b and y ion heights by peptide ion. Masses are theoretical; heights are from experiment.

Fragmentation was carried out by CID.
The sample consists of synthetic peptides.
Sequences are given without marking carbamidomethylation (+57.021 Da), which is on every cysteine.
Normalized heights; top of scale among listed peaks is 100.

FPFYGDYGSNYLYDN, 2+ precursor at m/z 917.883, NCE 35
392.197,10% [b3] 411.151,48% [y3] 524.235,31% [y4] 555.260,10% [b4] 612.282,6% [b5] 687.298,24% [y5] 727.309,22% [b6] 801.341,25% [y6] 888.373,14% [y7] 890.372,80% [b7]
945.395,26% [y8] 947.393,9% [b8] 1034.425,16% [b9] 1108.458,14% [y9] 1148.468,32% [b10] 1223.485,3% [y10] 1280.507,7% [y11] 1311.532,71% [b11] 1424.616,100% [b12] 1443.570,3% [y12]
1587.679,42% [b13] 1590.638,6% [y13] 1702.706,4% [b14]

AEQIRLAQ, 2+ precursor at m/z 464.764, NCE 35
147.076,27% [y1] 201.087,28% [b2] 218.114,11% [y2] 329.146,22% [b3] 331.198,13% [y3] 356.211,38% [b6^2] 364.724,34% [y6^2] 391.730,17% [b7^2] 429.246,8% [y7^2] 442.230,23% [b4]
487.299,39% [y4] 598.331,24% [b5] 600.383,37% [y5] 711.415,27% [b6] 728.441,48% [y6] 782.452,100% [b7]

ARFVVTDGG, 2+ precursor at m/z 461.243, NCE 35
133.061,3% [y2] 228.146,3% [b2] 248.088,10% [y3] 287.179,1% [b5^2] 337.703,3% [b6^2] 349.135,42% [y4] 375.214,4% [b3] 395.216,9% [b7^2] 423.727,51% [b8^2] 425.725,5% [y8^2]
448.204,30% [y5] 474.282,26% [b4] 547.272,9% [y6] 573.351,100% [b5] 674.398,32% [b6] 694.341,5% [y7] 789.425,25% [b7]

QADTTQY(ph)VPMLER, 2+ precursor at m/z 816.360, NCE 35
304.162,3% [y2] 315.130,1% [b3] 416.178,1% [b4] 417.246,6% [y3] 517.225,1% [b5] 548.286,3% [y4] 558.251,1% [y8^2] 608.775,4% [y9^2] 645.284,100% [b6] 659.299,2% [y10^2]
716.813,3% [y11^2] 744.407,23% [y6] 752.331,1% [y12^2] 888.313,3% [b7] 987.382,30% [b8] 1115.495,4% [y8] 1215.475,1% [b10] 1216.543,5% [y9] 1317.591,3% [y10] 1328.559,2% [b11]
1432.618,2% [y11]

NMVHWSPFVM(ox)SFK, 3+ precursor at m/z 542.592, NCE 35
246.091,9% [b2] 314.162,5% [y5^2] 345.159,3% [b3] 378.168,15% [b6^2] 381.213,3% [y3] 387.696,2% [y6^2] 426.695,10% [b7^2] 436.223,58% [y7^2] 479.739,3% [y8^2] 482.218,4% [b4]
500.229,14% [b8^2] 528.249,16% [y4] 549.763,2% [b9^2] 572.778,3% [y9^2] 623.281,4% [b10^2] 627.317,26% [y5] 641.308,6% [y10^2] 666.797,3% [b11^2] 668.297,3% [b5] 690.842,100% [y11^2]
740.331,4% [b12^2] 755.329,19% [b6] 756.362,17% [y12^2] 774.385,11% [y6] 871.438,20% [y7] 999.451,2% [b8] 1144.550,2% [y9]